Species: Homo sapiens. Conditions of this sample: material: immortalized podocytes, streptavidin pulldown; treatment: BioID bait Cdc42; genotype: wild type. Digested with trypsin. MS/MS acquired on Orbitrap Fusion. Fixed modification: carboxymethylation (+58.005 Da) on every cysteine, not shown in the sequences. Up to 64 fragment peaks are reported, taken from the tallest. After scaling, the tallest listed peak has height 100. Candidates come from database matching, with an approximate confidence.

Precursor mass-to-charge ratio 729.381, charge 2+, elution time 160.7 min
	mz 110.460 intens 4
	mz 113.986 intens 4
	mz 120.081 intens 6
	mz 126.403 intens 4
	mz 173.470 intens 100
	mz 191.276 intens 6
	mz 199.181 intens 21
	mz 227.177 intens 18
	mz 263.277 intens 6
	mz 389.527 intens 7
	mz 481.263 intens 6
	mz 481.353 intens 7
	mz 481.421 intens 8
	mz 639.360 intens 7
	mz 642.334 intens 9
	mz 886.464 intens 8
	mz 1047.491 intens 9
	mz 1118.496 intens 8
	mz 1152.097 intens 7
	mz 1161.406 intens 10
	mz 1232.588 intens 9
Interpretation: LILACIMGYFAGK, 0.90
Calculated monoisotopic mass: 1456.7458 Da | Share of listed intensity explained: 27% | Backbone bonds with an ion: 4 of 12 | Protein: OCIA domain-containing protein 1 (OCIAD1, Q9NX40) | Taxon: Homo sapiens | Order not shown by the fragments: A4-C5, I6-M7, G8-K13
Fragment ions: immonium F at 120.081, a2 at 199.181, b2 at 227.177, y6 at 642.334, y8 at 886.464, y10 at 1118.496